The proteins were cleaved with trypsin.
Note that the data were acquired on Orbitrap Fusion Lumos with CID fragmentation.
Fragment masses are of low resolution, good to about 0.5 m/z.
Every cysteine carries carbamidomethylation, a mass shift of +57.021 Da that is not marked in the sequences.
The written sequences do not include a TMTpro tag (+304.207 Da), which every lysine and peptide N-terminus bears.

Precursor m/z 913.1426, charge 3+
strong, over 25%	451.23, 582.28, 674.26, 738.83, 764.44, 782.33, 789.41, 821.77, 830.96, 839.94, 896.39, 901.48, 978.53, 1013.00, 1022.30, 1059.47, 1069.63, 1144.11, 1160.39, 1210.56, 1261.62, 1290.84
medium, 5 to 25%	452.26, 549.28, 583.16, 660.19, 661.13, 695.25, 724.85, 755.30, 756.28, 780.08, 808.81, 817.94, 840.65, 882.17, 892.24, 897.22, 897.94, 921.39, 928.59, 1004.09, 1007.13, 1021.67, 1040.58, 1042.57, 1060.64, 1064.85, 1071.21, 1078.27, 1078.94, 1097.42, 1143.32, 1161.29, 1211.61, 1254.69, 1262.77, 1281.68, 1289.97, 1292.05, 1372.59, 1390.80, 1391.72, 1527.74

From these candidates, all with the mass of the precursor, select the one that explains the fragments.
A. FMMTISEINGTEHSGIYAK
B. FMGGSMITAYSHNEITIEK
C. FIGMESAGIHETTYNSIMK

C
How many b and y ions does each candidate match? 9 for A, 6 for B and 27 for C.

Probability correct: 99%
Matched peaks: 451.23 y1, 549.28 b8^2, 582.28 y2, 583.16 y2+i, 674.26 b10^2, 695.25 y3, 738.83 b11^2, 755.30 y10-H2O^2, 764.44 y10^2, 782.33 y4, 789.41 b12^2, 830.96 b13-H2O^2, 839.94 b13^2, 896.39 y5, 897.22 y5+i, 921.39 b14^2, 928.59 y14^2, 978.53 b15^2, 1013.00 b16-H2O^2, 1040.58 b7, 1059.47 y6, 1060.64 y6+i, 1069.63 b17-H2O^2, 1097.42 b8, 1144.11 b18^2, 1160.39 y7, 1161.29 y7+i, 1210.56 b9, 1211.61 b9+i, 1261.62 y8, 1262.77 y8+i, 1372.59 y9-H2O, 1527.74 y10